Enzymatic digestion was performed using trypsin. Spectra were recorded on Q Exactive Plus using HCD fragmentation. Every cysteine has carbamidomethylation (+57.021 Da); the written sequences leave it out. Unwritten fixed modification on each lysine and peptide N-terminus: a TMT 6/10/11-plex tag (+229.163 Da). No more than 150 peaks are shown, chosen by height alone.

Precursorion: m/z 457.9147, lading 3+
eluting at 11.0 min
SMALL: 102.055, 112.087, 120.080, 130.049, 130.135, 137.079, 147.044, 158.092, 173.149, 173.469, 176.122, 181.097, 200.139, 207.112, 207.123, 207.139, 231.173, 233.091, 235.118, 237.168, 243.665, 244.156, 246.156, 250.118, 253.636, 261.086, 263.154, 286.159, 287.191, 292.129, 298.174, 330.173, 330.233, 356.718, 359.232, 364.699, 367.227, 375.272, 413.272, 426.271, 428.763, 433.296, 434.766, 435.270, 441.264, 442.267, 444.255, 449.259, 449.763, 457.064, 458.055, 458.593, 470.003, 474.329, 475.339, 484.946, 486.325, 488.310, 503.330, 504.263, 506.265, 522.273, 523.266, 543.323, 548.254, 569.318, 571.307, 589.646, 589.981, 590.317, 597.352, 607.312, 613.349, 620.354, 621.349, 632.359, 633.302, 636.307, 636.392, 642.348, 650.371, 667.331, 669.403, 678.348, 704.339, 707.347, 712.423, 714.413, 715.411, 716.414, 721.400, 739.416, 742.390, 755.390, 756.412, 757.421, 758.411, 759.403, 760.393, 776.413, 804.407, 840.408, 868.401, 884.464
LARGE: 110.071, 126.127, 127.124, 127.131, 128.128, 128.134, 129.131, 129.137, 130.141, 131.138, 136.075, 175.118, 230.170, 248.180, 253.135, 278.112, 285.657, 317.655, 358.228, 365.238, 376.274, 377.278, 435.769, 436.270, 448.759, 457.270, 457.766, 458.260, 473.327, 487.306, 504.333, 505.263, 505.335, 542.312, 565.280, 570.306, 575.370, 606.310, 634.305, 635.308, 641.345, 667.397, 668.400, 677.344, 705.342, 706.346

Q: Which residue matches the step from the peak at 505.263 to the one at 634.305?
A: Observed difference: 129.042. Matching residue: glutamate (E). Residue mass: 129.043.

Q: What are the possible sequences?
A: GAM[Oxidation]EAYQK
Confidence in the match: 99%

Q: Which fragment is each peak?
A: 376.27 y1, 504.33 y2, 667.40 y3, 287.19 b1, 358.23 b2, 505.26 b3, 634.31 b4, 705.34 b5, 868.40 b6, 486.33 y2-H2O, 487.31 y2-NH3, 244.16 y2-NH3^2+, 650.37 y3-NH3, 721.40 y4-NH3, 441.26 b3-CH4SO, 570.31 b4-CH4SO, 641.35 b5-CH4SO, 804.41 b6-CH4SO, 330.23 a2, 606.31 a4, 677.34 a5, 840.41 a6, 292.13 int YQ, 102.06 immonium E, 136.08 immonium Y, 230.17 whole tag, 126.13 reporter, 127.12 reporter, 127.13 reporter, 128.13 reporter, 128.13 reporter, 129.13 reporter, 129.14 reporter, 130.14 reporter, 130.14 reporter, 131.14 reporter, 137.08 immonium Y M+1, 231.17 whole tag M+1, 359.23 b2 M+1, 377.28 y1 M+1, 442.27 b3-CH4SO M+1, 488.31 y2-NH3 M+1, 505.34 y2 M+1, 506.27 b3 M+1, 571.31 b4-CH4SO M+1, 607.31 a4 M+1, 635.31 b4 M+1, 636.31 b4 M+2, 642.35 b5-CH4SO M+1, 668.40 y3 M+1, 669.40 y3 M+2, 678.35 a5 M+1, 706.35 b5 M+1, 707.35 b5 M+2

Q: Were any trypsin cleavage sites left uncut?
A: Count: 0.

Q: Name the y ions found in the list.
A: y1, y2 and y3.